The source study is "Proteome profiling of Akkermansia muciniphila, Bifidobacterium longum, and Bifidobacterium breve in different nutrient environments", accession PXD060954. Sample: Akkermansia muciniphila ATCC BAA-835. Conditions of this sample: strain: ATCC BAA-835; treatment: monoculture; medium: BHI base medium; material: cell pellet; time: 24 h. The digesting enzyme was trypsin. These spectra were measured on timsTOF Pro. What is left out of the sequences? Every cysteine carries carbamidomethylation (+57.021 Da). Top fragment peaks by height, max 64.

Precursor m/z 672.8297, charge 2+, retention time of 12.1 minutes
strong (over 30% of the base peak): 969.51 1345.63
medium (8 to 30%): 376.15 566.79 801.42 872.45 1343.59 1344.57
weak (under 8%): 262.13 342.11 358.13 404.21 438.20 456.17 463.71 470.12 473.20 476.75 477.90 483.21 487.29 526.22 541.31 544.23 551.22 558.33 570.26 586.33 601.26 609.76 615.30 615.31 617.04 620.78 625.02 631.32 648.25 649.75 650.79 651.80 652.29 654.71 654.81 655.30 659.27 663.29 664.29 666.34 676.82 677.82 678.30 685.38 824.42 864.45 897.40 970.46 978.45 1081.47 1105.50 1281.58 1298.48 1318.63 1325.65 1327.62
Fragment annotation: y9 (969.51), b3 (376.15), y10 2+ (566.79), y8 (872.45), y7 (801.42), b6 (659.27), y11 2+ (615.31), y4 (487.29), y5 (558.33), b4 (473.20), b5-H2O (526.22), b3-H2O (358.13), y5-NH3 (541.31)
First choice: DPYPADQAAQIR
Chance of being right: 99%
Could also be: n/a
Mods: none | Chemical formula: C58H89N17O20 | Calculated monoisotopic mass: 1343.6470 Da | Precursor error: -1.6 ppm | Intensity explained: 43% | Backbone bonds with an ion: 8 of 11 | Source protein: Hyalurononglucosaminidase (Amuc_0052, B2ULA9) | Protein positions: 176-187 | Stretches of unproven order: A9-R12